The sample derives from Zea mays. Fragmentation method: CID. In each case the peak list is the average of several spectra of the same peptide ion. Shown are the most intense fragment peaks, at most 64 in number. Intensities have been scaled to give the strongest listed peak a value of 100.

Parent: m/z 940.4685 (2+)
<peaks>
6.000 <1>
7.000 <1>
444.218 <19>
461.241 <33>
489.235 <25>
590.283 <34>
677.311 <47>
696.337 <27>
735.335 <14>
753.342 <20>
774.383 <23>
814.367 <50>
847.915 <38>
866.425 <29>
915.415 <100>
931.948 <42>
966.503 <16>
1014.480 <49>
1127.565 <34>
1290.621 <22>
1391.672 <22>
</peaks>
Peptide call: GQFGVTYLVTHSETGQR
Confidence: very high
Could also be: -
Mods: none | Share of listed intensity explained: 97% | Cleavages seen: 11 of 16 | Order not fixed by the main ion series: G1-Q2, G4-V5, T14-R17
Marked peaks:
m/z 444.218: y4-NH3+
m/z 461.241: y4+
m/z 489.235: b5+
m/z 590.283: b6+
m/z 677.311: y6+
m/z 696.337: y12++
m/z 735.335: b7-H2O+
m/z 753.342: b7+
m/z 774.383: y14++
m/z 814.367: y7+
m/z 847.915: y15++
m/z 866.425: b8+
m/z 915.415: y8+
m/z 931.948: precursor-NH3++
m/z 1014.480: y9+
m/z 1127.565: y10+
m/z 1290.621: b12+
m/z 1391.672: y12+